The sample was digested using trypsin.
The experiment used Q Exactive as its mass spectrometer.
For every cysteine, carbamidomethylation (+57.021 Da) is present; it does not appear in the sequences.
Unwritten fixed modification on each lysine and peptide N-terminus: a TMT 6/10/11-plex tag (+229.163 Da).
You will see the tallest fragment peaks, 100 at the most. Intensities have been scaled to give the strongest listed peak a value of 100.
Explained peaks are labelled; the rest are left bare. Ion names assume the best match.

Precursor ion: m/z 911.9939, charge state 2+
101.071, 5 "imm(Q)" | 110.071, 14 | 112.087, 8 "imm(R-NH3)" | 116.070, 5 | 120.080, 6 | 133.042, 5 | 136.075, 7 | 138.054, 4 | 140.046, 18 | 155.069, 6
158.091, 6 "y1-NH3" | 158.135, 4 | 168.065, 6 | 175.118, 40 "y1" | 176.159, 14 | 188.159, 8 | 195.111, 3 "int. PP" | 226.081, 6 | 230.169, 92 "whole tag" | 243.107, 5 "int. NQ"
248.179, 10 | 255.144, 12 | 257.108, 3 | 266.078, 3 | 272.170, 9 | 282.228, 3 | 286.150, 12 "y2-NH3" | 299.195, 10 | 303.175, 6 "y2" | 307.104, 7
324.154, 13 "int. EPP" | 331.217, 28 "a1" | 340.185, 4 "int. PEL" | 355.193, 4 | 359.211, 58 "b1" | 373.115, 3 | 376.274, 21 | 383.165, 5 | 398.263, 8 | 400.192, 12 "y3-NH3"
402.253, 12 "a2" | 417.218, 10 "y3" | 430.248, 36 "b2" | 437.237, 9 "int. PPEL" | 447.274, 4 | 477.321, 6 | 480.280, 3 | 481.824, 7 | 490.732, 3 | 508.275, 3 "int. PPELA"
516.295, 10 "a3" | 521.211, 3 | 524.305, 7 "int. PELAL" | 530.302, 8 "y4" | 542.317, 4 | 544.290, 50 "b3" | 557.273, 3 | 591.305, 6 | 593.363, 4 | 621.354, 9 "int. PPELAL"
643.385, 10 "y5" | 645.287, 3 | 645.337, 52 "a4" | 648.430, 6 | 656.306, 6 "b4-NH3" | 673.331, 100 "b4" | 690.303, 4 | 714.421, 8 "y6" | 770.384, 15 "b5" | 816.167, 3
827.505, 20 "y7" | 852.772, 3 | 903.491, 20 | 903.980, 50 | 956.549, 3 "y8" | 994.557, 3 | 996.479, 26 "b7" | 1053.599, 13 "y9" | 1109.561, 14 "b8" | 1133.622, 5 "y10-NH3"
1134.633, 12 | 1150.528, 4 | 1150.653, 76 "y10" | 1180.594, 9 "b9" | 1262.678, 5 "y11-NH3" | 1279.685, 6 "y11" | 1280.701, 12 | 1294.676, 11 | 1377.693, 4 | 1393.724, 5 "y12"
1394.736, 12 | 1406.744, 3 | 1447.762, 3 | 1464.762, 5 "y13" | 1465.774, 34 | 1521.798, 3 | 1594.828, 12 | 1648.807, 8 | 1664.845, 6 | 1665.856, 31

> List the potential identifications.
EANEPPELALINQR [firm]

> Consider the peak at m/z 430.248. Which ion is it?
The ion b2 gives the peak at m/z 430.248; it corresponds to the first 2 residues (EA), charge 1+.